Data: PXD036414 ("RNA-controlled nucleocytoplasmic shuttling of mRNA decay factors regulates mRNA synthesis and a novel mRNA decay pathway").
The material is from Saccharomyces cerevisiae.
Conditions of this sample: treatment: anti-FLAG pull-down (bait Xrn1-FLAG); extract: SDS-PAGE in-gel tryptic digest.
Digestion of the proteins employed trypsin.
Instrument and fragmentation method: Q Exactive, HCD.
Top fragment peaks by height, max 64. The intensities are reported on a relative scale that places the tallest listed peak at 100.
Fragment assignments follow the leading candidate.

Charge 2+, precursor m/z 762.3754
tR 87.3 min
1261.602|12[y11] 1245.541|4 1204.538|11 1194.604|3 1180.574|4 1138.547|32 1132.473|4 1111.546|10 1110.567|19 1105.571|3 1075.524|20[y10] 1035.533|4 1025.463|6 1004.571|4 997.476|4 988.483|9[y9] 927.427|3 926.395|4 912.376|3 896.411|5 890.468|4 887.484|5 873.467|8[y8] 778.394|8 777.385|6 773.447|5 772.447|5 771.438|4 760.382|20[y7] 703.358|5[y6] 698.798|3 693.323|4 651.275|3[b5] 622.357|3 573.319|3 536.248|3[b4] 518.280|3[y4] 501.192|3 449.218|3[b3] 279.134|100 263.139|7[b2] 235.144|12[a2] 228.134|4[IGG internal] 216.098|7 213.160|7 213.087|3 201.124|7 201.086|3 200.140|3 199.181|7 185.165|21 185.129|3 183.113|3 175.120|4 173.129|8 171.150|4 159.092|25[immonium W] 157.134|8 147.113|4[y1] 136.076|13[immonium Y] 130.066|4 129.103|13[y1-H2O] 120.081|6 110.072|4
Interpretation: VYWSDIGGQEELK
How sure: secure
Molecular formula: C69H102N16O23; Theoretical neutral mass: 1522.7304 Da; Precursor mass error: +3.9 ppm; Explained intensity: 30%; Bonds covered: 8 of 12; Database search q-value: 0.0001; Protein: ATPase family gene 2 protein (AFG2, P32794); Position in protein: 513-525; Observed mass: 1522.736 Da; Order not fixed by the main ion series: V1-Y2, G8-Q9, E10-L12